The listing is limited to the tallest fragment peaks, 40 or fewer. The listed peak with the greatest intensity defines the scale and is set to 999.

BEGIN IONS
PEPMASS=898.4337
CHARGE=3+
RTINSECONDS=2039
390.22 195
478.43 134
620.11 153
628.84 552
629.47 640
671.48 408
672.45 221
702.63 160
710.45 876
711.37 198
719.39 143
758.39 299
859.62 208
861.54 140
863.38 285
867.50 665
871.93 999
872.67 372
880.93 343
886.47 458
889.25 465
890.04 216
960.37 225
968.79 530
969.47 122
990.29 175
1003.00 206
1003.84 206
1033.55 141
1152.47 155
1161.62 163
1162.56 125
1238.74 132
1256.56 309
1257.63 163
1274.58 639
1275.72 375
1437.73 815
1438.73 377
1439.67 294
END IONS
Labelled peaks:
y3: 390.22
b12-H2O++ or y11++: 628.84
y6: 671.48
y12++: 710.45
b13++: 719.39
y7: 758.39
y8: 859.62
b17++: 968.79
b21++: 1152.47
b11: 1161.62
b11 isotope: 1162.56
y11-H2O: 1238.74
y11: 1256.56
y11 isotope: 1257.63
b12: 1274.58
b12 isotope: 1275.72
b13: 1437.73
b13 isotope: 1438.73
Assignment: GIN(deam)AITTC(cam)EEAIYPWNTSPAITNR
Match confidence: moderate, 70%
Not ruled out: none of these - very weak, 30%
Neutral mass: 2692.279 Da

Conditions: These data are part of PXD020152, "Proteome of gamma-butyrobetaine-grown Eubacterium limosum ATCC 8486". Taxonomy: Eubacterium limosum. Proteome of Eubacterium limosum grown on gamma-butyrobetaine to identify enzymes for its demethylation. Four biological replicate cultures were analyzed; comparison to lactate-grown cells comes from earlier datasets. Recorded for this sample: strain: ATCC 8486; genome: CP019962.1; material: cells; treatment: gamma-butyrobetaine as growth substrate; dose: 50 mM; medium: defined anaerobic low salt medium. The peptides result from digestion with trypsin. The instrument was Orbitrap Fusion. MS2 resolution: low (0.5 m/z tolerance).